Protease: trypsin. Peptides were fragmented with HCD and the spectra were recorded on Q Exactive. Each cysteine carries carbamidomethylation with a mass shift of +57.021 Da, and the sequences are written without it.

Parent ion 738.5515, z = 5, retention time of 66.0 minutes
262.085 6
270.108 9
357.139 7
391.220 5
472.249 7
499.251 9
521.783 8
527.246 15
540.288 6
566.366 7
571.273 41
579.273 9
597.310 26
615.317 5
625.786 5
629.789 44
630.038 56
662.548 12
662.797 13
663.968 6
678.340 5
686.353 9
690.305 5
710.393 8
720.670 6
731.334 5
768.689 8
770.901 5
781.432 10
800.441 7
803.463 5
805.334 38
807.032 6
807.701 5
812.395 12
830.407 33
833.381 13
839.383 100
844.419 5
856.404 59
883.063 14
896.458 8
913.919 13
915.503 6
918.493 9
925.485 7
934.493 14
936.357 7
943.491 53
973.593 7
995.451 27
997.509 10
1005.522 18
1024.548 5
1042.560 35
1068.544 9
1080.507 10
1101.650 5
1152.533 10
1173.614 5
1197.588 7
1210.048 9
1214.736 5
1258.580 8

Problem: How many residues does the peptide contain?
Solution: Residue count: 34.

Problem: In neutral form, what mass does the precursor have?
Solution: (m/z − 1.00728) × 5 = 3687.721 Da.

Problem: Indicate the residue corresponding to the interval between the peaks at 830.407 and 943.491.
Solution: With a residue mass of 113.084, leucine or isoleucine (L/I) matches the gap of 113.084.

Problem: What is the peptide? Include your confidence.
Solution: VLECLASGIVMPDGSGIYDPCEKEATDAIGHLDR
ID confidence: 99%

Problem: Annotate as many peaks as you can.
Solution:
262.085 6 ?
270.108 9 int. PDG
357.139 7 int. PDGS
391.220 5 y7++
472.249 7 ?
499.251 9 y9++
521.783 8 ?
527.246 15 int. PDGSGI
540.288 6 y4
566.366 7 ?
571.273 41 y15+++
579.273 9 ?
597.310 26 y5
615.317 5 b5
625.786 5 ?
629.789 44 ?
630.038 56 ?
662.548 12 ?
662.797 13 ?
663.968 6 y17+++
678.340 5 ?
686.353 9 b6
690.305 5 ?
710.393 8 y6
720.670 6 y19+++
731.334 5 ?
768.689 8 y21+++
770.901 5 ?
781.432 10 y7
800.441 7 ?
803.463 5 ?
805.334 38 ?
807.032 6 y22+++
807.701 5 ?
812.395 12 b8-H2O
830.407 33 b8
833.381 13 ?
839.383 100 y23+++
844.419 5 ?
856.404 59 y15++
883.063 14 y24+++
896.458 8 y8
913.919 13 y16++
915.503 6 a9
918.493 9 ?
925.485 7 b9-H2O
934.493 14 ?
936.357 7 ?
943.491 53 b9
973.593 7 ?
995.451 27 y17++
997.509 10 y9
1005.522 18 ?
1024.548 5 b10-H2O
1042.560 35 b10
1068.544 9 y10
1080.507 10 y19++
1101.650 5 ?
1152.533 10 y21++
1173.614 5 ?
1197.588 7 y11
1210.048 9 y22++
1214.736 5 ?
1258.580 8 y23++

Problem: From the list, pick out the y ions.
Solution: y4, y5, y6, y7, y8, y9, y10, y11, y15, y16, y17, y19, y21, y22, y23 and y24.

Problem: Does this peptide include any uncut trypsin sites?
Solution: 1 missed, following K23.

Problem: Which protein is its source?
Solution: Interleukin enhancer-binding factor 3 (ILF3, Q12906), residues 275 to 308.

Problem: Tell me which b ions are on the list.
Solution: b5, b6, b8, b9 and b10.